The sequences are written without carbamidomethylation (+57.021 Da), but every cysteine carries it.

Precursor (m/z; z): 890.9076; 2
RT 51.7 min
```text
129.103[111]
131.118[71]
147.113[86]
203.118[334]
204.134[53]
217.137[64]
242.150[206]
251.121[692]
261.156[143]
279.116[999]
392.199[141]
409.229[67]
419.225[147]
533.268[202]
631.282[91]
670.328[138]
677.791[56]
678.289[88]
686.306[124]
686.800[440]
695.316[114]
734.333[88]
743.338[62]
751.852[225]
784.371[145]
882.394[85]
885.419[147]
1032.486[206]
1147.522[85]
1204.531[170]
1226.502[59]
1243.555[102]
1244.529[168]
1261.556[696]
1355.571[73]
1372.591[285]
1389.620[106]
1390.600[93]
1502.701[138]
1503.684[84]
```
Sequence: FMIQGGDFTNHNGTGGK
Estimated probability: 0.99
Elemental formula: C76H113N23O25S; Monoisotopic mass: 1779.7999 Da; Share of listed intensity explained: 85%; Backbone bonds with an ion: 14 of 16; Protein: Peptidyl-prolyl cis-trans isomerase (GL50803_0017163, A8BC67); Protein's organism: Giardia intestinalis; Observed mass: 1779.801 Da; Order taken from the database: F1-M2, G13-T14
Matched peaks:
129.103,y1-H2O
147.113,y1
204.134,y2
242.150,int IQ
251.121,a2
261.156,y3
279.116,b2
392.199,b3
419.225,y5
533.268,y6
631.282,y13^2
670.328,y7
686.306,y14-H2O^2
686.800,y14-NH3^2
695.316,y14^2
743.338,y15-NH3^2
751.852,y15^2
784.371,y8
882.394,parent-NH3^2
885.419,y9
1032.486,y10
1147.522,y11
1204.531,y12
1243.555,y13-H2O
1244.529,y13-NH3
1261.556,y13
1372.591,y14-NH3
1389.620,y14
1502.701,y15

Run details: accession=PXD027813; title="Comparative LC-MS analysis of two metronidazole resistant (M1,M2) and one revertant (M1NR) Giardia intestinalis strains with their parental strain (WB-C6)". The biological material was derived from Giardia lamblia ATCC 50803. Recorded for this sample: material: trophozoite cells; medium: TYI-S-33; strain: WB-C6; genotype: parental, metronidazole sensitive. The proteins had been digested by trypsin. The mass spectrometer used was Q Exactive Plus, with HCD as the fragmentation method.